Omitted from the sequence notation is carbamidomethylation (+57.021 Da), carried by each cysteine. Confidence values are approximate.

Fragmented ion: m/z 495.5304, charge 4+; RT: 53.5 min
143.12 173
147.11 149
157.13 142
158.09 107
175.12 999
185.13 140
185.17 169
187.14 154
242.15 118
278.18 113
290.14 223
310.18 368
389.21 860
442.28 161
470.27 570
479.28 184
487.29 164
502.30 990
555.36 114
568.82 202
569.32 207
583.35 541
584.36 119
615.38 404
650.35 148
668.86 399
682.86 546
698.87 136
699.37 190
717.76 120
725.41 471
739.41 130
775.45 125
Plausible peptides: {"IREALPHRYPMLLVDR": "99%"}
Modified residues: none
Elemental formula: C89H147N27O22S
Calculated mass: 1978.0935 Da
Error: -0.5 ppm
Bond coverage: 10 of 15
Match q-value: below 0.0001
Protein: 3-hydroxyacyl-[acyl-carrier-protein] dehydratase FabZ (fabZ, A0AAX1K2D6)
Taxon: Streptococcus mutans
Measured neutral mass: 1978.092 Da
Residues the ladder does not order: I1-A4, H7-R8, P10-M11
Peak annotations:
* 157.13 = internal-AL-CO
* 158.09 = y1-NH3
* 175.12 = y1
* 185.13 = internal-AL
* 290.14 = y2
* 389.21 = y3
* 442.28 = a4
* 470.27 = b4
* 487.29 = b8^2
* 502.30 = y4
* 555.36 = a5
* 568.82 = b9^2
* 569.32 = b9^2 isotope
* 583.35 = b5
* 615.38 = y5
* 650.35 = y10^2
* 682.86 = b11^2
* 698.87 = y11^2
* 699.37 = y11^2 isotope
* 739.41 = b12^2

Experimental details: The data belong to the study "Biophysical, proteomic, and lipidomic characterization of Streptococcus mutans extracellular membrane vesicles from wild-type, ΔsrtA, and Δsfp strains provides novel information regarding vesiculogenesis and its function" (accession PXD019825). organism=Streptococcus mutans serotype C. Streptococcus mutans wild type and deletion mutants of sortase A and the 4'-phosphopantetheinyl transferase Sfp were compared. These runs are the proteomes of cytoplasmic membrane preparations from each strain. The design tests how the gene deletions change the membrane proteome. Sample conditions: material: cytoplasmic membrane; medium: Terleckyj defined medium; genotype: sfp deletion. Enzyme used for proteolysis: trypsin. Acquisition instrument: Q Exactive HF.